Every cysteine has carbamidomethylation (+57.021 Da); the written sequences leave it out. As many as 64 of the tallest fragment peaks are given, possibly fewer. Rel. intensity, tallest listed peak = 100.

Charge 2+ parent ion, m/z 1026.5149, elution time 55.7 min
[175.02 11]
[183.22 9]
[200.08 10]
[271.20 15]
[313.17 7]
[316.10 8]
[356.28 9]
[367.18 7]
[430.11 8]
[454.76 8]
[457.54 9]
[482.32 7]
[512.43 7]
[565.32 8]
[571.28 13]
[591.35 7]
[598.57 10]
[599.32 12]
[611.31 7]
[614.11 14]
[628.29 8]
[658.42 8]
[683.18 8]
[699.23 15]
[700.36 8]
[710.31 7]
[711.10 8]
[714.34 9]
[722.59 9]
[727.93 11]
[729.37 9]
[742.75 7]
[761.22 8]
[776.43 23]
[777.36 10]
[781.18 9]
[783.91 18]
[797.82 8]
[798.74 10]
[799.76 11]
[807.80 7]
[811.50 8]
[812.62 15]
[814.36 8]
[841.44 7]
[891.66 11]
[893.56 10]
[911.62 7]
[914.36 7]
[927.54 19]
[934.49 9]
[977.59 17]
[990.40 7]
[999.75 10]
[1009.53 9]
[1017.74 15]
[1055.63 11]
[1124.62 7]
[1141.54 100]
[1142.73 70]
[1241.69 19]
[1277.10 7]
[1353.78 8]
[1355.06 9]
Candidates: {"AQALADELVPMHGEGSVTAR": "90%"}
PTMs: none
Theoretical neutral mass: 2051.0106 Da
Precursor mass error: +2.3 ppm
Backbone bonds with an ion: 8 of 19
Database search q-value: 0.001
Order taken from the database: A1-Q2, L4-A5, D6-E7, P10-H12, G13-A19
Peak assignments: 175.02 y1, 183.22 b2-NH3, 200.08 b2, 271.20 b3, 356.28 a4, 367.18 b4-NH3, 571.28 y11++, 699.23 b7, 700.36 b7 13C, 776.43 y8, 777.36 y8 13C, 799.76 y15++, 812.62 b8, 891.66 y17++, 893.56 b9-H2O, 911.62 b9, 990.40 b10-H2O, 1017.74 precursor-H2O++, 1124.62 y11-NH3, 1141.54 y11, 1142.73 y11 13C, 1353.78 y13

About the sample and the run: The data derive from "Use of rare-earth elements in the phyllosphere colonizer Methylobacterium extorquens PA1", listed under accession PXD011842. Sample species: Methylorubrum extorquens PA1. Sample conditions: strain: PA1; material: bacterial cells. Enzyme: trypsin. Instrument: Orbitrap Fusion, HCD. Fragments were measured at unit resolution, so match them within 0.5 m/z.